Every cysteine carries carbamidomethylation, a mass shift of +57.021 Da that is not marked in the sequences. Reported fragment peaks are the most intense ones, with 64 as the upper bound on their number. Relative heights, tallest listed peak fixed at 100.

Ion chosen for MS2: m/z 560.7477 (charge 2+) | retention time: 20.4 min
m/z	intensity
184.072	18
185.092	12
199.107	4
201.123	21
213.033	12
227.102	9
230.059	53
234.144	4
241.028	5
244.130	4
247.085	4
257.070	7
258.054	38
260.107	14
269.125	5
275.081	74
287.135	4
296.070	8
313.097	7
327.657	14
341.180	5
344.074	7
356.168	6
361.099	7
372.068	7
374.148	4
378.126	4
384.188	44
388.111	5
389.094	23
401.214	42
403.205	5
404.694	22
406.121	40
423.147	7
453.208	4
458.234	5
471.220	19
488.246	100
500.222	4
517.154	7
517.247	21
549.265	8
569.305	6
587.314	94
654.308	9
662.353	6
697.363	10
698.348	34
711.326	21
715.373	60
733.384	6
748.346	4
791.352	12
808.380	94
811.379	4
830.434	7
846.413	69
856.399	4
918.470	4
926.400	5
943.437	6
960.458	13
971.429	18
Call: CNMQVSPER (prob. 99%)
PTMs: only the fixed ones
Chemical formula: C43H73N15O16S2
Theoretical neutral mass: 1119.4801 Da
Precursor error: +0.7 ppm
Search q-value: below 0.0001
Protein: Mitochondrial phosphate transporter (LMXM_34_4430, E9B6X2)
Location: 50-58
Taxon: Leishmania mexicana
Precursor neutral mass: 1119.481 Da
Residues the ladder does not order: P7-R9
Assignments:
184.072	18	n/a
185.092	12	int. SP
199.107	4	int. PE-CO
201.123	21	n/a
213.033	12	n/a
227.102	9	int. PE
230.059	53	n/a
234.144	4	n/a
241.028	5	n/a
244.130	4	n/a
247.085	4	a2
257.070	7	b2-H2O
258.054	38	b2-NH3
260.107	14	int. MQ
269.125	5	n/a
275.081	74	b2
287.135	4	y2-NH3
296.070	8	n/a
313.097	7	n/a
327.657	14	n/a
341.180	5	n/a
344.074	7	n/a
356.168	6	n/a
361.099	7	n/a
372.068	7	n/a
374.148	4	int. NMQ
378.126	4	a3
384.188	44	y3-NH3
388.111	5	b3-H2O
389.094	23	b3-NH3
401.214	42	y3
403.205	5	n/a
404.694	22	n/a
406.121	40	b3
423.147	7	n/a
453.208	4	n/a
458.234	5	n/a
471.220	19	y4-NH3
488.246	100	y4
500.222	4	n/a
517.154	7	b4-NH3
517.247	21	n/a
549.265	8	n/a
569.305	6	y5-H2O
587.314	94	y5
654.308	9	n/a
662.353	6	n/a
697.363	10	y6-H2O
698.348	34	y6-NH3
711.326	21	n/a
715.373	60	y6
733.384	6	n/a
748.346	4	n/a
791.352	12	n/a
808.380	94	n/a
811.379	4	n/a
830.434	7	n/a
846.413	69	y7
856.399	4	n/a
918.470	4	n/a
926.400	5	n/a
943.437	6	y8-NH3
960.458	13	y8
971.429	18	n/a

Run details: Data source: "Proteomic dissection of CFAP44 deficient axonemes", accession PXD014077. Sampled organism(s): Leishmania mexicana MHOM/GT/2001/U1103. Promastigotes extracted with 1% octylglucoside, then 1M NaCl; flagellar skeletons purified by sucrose gradient centrifugation; FASP tryptic digestion; LC-MS/MS on Q Exactive; label-free quantitation (SINQ). Sample conditions: strain: MHOM/GT/2001/U1103 Cas9 T7; material: flagellar skeletons (axonemes) of promastigotes; genotype: parental (Cas9 T7); extract: detergent- and salt-insoluble flagellar skeleton fraction. enzyme=trypsin. Spectra were acquired by HCD fragmentation; the instrument was Q Exactive.